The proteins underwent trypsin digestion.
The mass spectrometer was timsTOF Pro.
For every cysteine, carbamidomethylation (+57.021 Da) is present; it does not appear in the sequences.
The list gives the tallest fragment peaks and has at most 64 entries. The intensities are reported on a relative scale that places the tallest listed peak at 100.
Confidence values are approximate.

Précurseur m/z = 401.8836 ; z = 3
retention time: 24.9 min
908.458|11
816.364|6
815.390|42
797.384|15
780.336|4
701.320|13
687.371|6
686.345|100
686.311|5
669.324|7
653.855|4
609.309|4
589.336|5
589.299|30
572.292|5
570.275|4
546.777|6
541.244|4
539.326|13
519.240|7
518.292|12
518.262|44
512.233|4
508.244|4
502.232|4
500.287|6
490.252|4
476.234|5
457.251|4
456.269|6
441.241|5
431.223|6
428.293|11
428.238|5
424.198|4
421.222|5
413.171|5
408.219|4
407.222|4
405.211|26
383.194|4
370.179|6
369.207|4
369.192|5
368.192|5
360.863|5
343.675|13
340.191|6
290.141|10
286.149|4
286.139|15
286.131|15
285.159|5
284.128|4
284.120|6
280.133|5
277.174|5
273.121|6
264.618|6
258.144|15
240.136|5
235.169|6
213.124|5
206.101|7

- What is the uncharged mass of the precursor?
  Neutral mass = 3 × (m/z − 1.00728) = 1202.629 Da.

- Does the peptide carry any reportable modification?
  No, there is none to report.

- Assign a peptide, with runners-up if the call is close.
  IFKEPADLDR
Certainty: 99%
Other possibilities: none

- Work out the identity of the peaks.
  int KE 258.14, y2-NH3 273.12, y5-H2O 2+ 286.15, y2 290.14, y6 2+ 343.68, int FKE 405.21, b4-H2O 500.29, int PADLD 512.23, y4 518.26, b4 518.29, y5 589.30, y6-NH3 669.32, y6 686.35, y7-H2O 797.38, y7 815.39

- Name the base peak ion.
  It is y6 at m/z 686.345: the last 6 residues (PADLDR), charge 1+.

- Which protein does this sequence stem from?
  Haloacid dehalogenase superfamily, subfamily IA (CCNA_03429, A0A0H3CEW8), residues 29 to 38.

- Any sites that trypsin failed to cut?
  The chain stayed uncut after K3, which makes 1.